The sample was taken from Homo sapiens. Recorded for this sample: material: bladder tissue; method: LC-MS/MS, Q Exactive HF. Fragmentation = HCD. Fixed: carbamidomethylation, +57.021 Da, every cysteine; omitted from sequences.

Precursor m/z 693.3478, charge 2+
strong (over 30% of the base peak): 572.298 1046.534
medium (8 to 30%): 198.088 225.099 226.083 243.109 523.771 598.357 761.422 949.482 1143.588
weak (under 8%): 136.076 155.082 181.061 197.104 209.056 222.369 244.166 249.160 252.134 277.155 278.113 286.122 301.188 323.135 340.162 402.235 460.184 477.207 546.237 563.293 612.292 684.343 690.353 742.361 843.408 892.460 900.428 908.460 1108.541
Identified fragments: y(11)++ (572.30), y(10) (1046.53), y(10)++ (523.77), y(11) (1143.59), y(6) (598.36), b(2)-H2O (225.10), b(2) (243.11), y(9) (949.48), y(7) (761.42), b(2)-NH3 (226.08), p-H2O++ (684.34), y(4) (402.24), y(8) (892.46), y(3) (301.19), imm. Y (136.08), y(2) (244.17), b(3)-NH3 (323.14), b(3) (340.16), int(PPGMY) (546.24), b(5)-NH3 (477.21), int(PG) (155.08), int(PPG) (252.13), y(11)-H2O++ (563.29), int(PGM) (286.12)
Best hit: QNPPGMYPVTGPK
Chance of being right: 99%
Modified residues: none
Molecular formula: C62H96N16O18S
Calculated mass: 1384.6809 Da
Error: +0.1 ppm
Intensity explained: 86%
Protein match: Lipoma-preferred partner (LPP, Q93052)
Organism: Homo sapiens
Neutral mass: 1384.681 Da
Order not fixed by the main ion series: Q1-N2, P8-V9, P12-K13